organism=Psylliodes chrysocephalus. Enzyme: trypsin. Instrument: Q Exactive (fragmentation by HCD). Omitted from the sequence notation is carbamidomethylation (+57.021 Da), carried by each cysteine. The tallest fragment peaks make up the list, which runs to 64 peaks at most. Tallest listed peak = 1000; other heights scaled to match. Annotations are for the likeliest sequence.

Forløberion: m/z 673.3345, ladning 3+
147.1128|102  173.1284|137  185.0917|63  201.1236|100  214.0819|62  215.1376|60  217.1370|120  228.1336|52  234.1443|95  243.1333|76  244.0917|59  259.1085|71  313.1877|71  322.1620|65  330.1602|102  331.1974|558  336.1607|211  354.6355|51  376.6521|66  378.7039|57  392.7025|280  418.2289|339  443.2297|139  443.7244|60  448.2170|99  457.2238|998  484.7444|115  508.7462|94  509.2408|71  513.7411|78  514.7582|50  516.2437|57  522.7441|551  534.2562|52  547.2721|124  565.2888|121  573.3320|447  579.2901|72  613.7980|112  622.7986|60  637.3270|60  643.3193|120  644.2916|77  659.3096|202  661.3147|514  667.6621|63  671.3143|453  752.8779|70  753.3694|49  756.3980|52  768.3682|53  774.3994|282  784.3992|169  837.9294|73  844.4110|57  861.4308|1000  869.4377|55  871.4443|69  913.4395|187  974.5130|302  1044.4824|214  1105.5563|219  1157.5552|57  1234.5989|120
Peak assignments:
  147.1128 y1
  234.1443 y2
  331.1974 y3
  418.2289 y4
  547.2721 y5
  661.3147 y6
  774.3994 y7
  861.4308 y8
  974.5130 y9
  1105.5563 y10
  1234.5989 y11
  871.4443 y15 2+
  534.2562 b4
  671.3143 b5
  336.1607 b5 2+
  784.3992 b6
  392.7025 b6 2+
  913.4395 b7
  457.2238 b7 2+
  1044.4824 b8
  522.7441 b8 2+
  1157.5552 b9
  579.2901 b9 2+
  622.7986 b10 2+
  844.4110 b14 2+
  313.1877 y3-H2O
  644.2916 y6-NH3
  259.1085 b2-H2O
  516.2437 b4-H2O
  448.2170 b7-H2O 2+
  513.7411 b8-H2O 2+
  613.7980 b10-H2O 2+
  643.3193 a5
  756.3980 a6
  667.6621 parent-NH3 3+
  173.1284 internal IS-CO
  185.0917 internal SP
  201.1236 internal IS
  215.1376 internal LE-CO
  228.1336 internal LN
  243.1333 internal LE
  244.0917 internal NE
Matches:
1) (ac)-SFKEHLEMISLNESPSK 0.99
Modified residues: acetylation on the N-terminus; Elemental formula: C88H140N22O30S; Mass error: -0.5 ppm; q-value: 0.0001; Source protein: Myofilin (PSYICH_LOCUS15409, A0A9P0D7X3); Protein's organism: Psylliodes chrysocephalus; Precursor neutral mass: 2016.982 Da